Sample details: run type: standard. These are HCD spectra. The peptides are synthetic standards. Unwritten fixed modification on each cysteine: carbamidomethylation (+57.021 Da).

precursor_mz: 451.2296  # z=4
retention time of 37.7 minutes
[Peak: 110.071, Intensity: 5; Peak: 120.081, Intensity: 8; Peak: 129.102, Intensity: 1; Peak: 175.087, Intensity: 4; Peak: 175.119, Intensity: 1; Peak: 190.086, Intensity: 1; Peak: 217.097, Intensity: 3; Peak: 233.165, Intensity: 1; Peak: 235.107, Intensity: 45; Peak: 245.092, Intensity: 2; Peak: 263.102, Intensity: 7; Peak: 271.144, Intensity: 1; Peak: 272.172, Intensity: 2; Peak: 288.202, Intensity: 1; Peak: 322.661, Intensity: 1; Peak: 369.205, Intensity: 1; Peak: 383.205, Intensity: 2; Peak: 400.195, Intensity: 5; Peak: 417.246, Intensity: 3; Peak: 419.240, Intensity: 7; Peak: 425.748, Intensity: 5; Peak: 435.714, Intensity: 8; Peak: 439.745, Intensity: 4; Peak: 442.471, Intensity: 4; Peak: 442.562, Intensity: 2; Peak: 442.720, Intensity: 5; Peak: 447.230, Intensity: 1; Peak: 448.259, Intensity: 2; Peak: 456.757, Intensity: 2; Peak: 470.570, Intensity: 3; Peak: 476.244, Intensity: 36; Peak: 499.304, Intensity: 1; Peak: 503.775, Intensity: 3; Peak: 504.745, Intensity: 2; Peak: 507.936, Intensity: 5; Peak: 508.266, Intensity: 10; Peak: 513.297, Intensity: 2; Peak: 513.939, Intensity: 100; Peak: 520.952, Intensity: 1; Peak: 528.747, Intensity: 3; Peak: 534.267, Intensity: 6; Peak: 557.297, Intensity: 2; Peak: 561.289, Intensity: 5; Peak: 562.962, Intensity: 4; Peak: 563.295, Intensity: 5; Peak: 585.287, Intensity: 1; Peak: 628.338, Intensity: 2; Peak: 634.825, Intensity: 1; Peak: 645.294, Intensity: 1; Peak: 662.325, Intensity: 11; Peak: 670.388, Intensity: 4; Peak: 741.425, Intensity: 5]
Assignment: DFLTRIGEAHQDFPR
Est. probability: 99%
Elemental formula: C80H120N24O24 | Monoisotopic mass: 1800.8907 Da | Error: -0.8 ppm | Measured neutral mass: 1800.889 Da | Order taken from the database: G7-E8
Marked peaks:
175.119: y1
272.172: y2
419.240: y3
534.267: y4
662.325: y5
400.195: y6²⁺
435.714: y7²⁺
528.747: y9²⁺
585.287: y10²⁺
442.562: y11³⁺
476.244: y12³⁺
513.939: y13³⁺
562.962: y14³⁺
263.102: b2
634.825: b11²⁺
645.294: y5-NH3
322.661: y5-H2O²⁺
245.092: b2-H2O
235.107: a2
110.071: immonium H
120.081: immonium F
563.295: y14³⁺ 13C